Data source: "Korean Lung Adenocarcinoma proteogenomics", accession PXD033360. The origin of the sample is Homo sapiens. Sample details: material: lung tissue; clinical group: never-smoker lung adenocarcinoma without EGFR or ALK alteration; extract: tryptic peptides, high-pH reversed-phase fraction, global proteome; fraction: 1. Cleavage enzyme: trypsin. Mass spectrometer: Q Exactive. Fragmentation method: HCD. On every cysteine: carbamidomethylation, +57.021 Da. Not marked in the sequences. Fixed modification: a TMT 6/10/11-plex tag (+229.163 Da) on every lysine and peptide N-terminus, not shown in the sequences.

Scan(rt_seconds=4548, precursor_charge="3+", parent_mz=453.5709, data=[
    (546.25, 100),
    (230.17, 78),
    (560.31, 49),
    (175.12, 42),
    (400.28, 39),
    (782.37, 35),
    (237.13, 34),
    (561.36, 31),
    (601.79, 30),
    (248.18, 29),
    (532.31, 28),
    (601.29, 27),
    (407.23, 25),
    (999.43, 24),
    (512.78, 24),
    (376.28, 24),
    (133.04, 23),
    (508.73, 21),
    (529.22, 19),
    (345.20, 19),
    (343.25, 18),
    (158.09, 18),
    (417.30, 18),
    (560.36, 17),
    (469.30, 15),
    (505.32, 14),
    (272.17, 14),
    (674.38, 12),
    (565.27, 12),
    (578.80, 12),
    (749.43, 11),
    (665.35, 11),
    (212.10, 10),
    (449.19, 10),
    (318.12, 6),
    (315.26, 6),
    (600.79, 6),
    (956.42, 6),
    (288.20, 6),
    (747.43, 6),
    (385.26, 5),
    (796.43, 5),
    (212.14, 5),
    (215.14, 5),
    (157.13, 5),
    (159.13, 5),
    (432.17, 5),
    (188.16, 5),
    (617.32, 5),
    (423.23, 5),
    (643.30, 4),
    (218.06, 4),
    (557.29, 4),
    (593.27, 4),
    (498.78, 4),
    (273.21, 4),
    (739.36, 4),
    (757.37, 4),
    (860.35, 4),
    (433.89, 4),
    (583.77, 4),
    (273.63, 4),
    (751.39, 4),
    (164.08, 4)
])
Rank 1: IGCPRPNCR
Assignment confidence: 99%
Calculated mass: 1357.6910 Da
Error: -0.1 ppm
Intensity explained: 58%
Backbone bonds with an ion: 7 of 8
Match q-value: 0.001
Protein: Type 2 phosphatidylinositol 4,5-bisphosphate 4-phosphatase (PIP4P2, Q8N4L2)
Position in protein: 114-122
Organism: Homo sapiens
Order not fixed by the main ion series: P4-R5
Identified fragments: 175.12 -> y1+, 449.19 -> y3+, 546.25 -> y4+, 273.63 -> y4++, 508.73 -> y8++, 343.25 -> b1+, 400.28 -> b2+, 560.31 -> b3+, 407.23 -> b5++, 512.78 -> b7++, 158.09 -> y1-NH3+, 318.12 -> y2-NH3+, 432.17 -> y3-NH3+, 529.22 -> y4-NH3+, 782.37 -> y6-NH3+, 999.43 -> y8-NH3+, 796.43 -> b5-NH3+, 315.26 -> a1+, 532.31 -> a3+, 212.10 -> int. PN, 218.06 -> int. GC, 133.04 -> Imm-C(cam), 230.17 -> cleaved tag